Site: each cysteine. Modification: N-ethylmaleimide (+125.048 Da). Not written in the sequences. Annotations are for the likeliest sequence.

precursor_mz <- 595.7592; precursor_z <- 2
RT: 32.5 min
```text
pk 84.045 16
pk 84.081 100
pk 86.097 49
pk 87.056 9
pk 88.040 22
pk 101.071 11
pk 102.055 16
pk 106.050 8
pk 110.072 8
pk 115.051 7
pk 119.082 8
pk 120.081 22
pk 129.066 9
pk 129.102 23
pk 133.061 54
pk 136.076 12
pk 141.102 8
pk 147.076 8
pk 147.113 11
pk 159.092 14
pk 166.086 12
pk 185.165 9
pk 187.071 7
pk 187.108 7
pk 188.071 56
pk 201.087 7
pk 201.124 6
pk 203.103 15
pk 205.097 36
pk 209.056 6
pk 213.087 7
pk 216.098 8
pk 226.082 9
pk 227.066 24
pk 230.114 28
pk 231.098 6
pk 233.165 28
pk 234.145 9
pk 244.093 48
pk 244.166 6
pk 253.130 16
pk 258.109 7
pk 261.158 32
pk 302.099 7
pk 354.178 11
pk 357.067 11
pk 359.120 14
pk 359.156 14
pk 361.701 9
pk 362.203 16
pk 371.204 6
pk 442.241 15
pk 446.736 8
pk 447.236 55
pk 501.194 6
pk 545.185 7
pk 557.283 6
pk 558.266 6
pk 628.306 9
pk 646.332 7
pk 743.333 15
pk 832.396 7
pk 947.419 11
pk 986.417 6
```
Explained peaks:
  84.05 immonium E-H2O
  88.04 a1
  101.07 immonium Q
  102.06 immonium E
  159.09 immonium W
  205.10 y1
  216.10 a2
  226.08 b2-H2O
  227.07 b2-NH3
  244.09 b2
  258.11 int. GEA
  302.10 int. DGE
  359.12 b3
  442.24 int. AQK[+114.0429]
  447.24 y2
  545.19 b5
  557.28 y3-H2O
  558.27 y3-NH3
  646.33 y4
  832.40 y6
  947.42 y7
  986.42 b8
Peptide candidates:
1. DQDGEAQK[+114.0429]W (99%)
Modified residues: a diglycine remnant of ubiquitin on K8 | Monoisotopic mass: 1189.5000 Da | Precursor mass error: +3.2 ppm | Share of listed intensity explained: 33% | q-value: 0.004 | Protein match: Ribosome-binding protein 1 (tcc-1, Q9GRZ9) | Residues: 387-395 | Cleavage: one end was not made by the enzyme

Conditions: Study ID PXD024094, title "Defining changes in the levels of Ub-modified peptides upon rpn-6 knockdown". The biological material was derived from Caenorhabditis elegans. Study of how proteasome loss changes ubiquitinated peptides in young adult Caenorhabditis elegans. Day-5 adult worms were fed control vector RNAi or rpn-6 RNAi, and diGly-modified peptides were enriched and quantified label-free. Experimental condition: material: whole worms; genotype: wild type; time: day 5 of adulthood; extract: diGly (K-ε-GG) peptide enrichment; treatment: rpn-6 RNAi. Digestion protease: trypsin. Acquisition details: instrument Q Exactive HF, fragmentation HCD.